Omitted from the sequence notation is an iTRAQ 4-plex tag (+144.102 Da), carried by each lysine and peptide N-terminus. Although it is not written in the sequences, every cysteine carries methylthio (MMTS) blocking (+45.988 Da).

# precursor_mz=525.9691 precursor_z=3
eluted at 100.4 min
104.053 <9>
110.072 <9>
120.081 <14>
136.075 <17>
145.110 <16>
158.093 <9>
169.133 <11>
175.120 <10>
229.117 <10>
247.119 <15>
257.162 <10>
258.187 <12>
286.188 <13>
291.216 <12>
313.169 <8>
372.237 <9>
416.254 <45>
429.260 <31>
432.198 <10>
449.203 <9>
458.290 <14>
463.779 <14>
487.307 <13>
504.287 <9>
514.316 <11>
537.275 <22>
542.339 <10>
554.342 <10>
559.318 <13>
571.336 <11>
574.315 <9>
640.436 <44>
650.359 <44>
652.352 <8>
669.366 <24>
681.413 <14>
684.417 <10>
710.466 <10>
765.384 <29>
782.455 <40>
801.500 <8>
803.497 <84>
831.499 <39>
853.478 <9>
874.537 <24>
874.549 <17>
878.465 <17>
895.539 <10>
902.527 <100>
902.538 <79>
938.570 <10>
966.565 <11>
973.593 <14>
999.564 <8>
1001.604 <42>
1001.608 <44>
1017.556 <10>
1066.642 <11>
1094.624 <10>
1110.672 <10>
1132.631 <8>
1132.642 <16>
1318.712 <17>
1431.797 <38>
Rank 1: LGGGIRLDLAQYR (99%)
Modified residues: only the fixed ones
Monoisotopic mass: 1574.9015 Da
Explained intensity: 21%
Bond coverage: 10 of 12
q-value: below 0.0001
Protein's organism: Acidithiobacillus ferrooxidans
Observed mass: 1574.885 Da
Fragment annotation:
- 136.075: imm Y
- 145.110: cleaved tag
- 158.093: y1-NH3
- 175.120: y1
- 372.237: b3
- 429.260: b4
- 463.779: b8^2+
- 537.275: y4
- 542.339: b5
- 650.359: y5
- 681.413: b6-NH3
- 765.384: y6
- 878.465: y7
- 1110.672: b10
- 1318.712: y12

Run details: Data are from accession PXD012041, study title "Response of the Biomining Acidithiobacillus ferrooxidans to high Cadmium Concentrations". Taxonomy: Acidithiobacillus ferrooxidans ATCC 53993. The sample: strain: ATCC 53993; material: cells; itraq mix: control (114), adapted to 100 mM CdSO4 (115), 60 min shock in 75 mM CdSO4 (116). Protease used: trypsin. For these measurements the instrument was TripleTOF 5600.